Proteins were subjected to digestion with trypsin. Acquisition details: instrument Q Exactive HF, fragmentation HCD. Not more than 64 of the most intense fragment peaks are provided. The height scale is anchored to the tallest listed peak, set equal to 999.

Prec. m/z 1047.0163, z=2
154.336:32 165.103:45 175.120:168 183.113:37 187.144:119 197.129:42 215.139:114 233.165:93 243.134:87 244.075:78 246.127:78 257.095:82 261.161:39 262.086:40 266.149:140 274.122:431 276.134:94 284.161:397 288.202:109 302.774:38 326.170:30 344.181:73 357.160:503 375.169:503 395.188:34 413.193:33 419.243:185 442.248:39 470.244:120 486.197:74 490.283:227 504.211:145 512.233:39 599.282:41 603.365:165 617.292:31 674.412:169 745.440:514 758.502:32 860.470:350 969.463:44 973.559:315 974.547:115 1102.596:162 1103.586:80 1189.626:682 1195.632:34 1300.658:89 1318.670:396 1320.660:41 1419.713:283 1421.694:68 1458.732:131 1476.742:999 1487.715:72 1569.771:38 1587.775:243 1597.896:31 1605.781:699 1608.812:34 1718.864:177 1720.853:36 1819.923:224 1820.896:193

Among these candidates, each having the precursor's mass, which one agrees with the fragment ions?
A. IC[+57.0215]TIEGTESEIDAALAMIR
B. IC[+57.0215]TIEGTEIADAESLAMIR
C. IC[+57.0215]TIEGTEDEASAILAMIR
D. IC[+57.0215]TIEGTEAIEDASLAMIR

Chosen: A (IC[+57.0215]TIEGTESEIDAALAMIR). Series b and y, matched ions: 20 for A, 15 for B, 15 for C and 15 for D.

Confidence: 0.99
Explained peaks: 175.120 is y1, 288.202 is y2, 419.243 is y3, 490.283 is y4, 603.365 is y5, 674.412 is y6, 745.440 is y7, 860.470 is y8, 973.559 is y9, 1102.596 is y10, 1189.626 is y11, 1318.670 is y12, 1419.713 is y13, 1476.742 is y14, 1605.781 is y15, 1718.864 is y16, 1819.923 is y17, 274.122 is b2, 375.169 is b3, 617.292 is b5, 1300.658 is y12-18, 1458.732 is y14-18, 1587.775 is y15-18, 357.160 is b3-18, 470.244 is b4-18, 599.282 is b5-18, 246.127 is a2, 187.144 is internal TI-28, 197.129 is internal TI-18, 215.139 is internal TI, 243.134 is internal IE, 244.075 is internal C[+57.0215]T-18, 262.086 is internal C[+57.0215]T, 326.170 is internal TIE-18, 344.181 is internal TIE, 504.211 is internal C[+57.0215]TIE